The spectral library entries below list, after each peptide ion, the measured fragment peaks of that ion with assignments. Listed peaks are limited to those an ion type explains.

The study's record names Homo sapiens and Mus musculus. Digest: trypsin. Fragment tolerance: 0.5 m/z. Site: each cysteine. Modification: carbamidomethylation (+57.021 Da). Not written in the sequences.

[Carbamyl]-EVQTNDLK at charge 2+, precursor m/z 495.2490
[
[172.95,92] = b(1)
[260.12,39] = y(2)
[272.04,98] = b(2)
[375.18,62] = y(3)
[409.21,113] = y(7)++
[486.31,999] = p-H2O++
[590.25,215] = y(5)
[591.32,81] = y(5) iso1
[615.15,31] = b(5)
[700.42,36] = y(6)-H2O
[718.35,236] = y(6)
[719.38,85] = y(6) iso1
[800.40,38] = y(7)-NH3
[817.41,259] = y(7)
[818.39,110] = y(7) iso1
[843.36,40] = b(7)
]
P(correct): 90%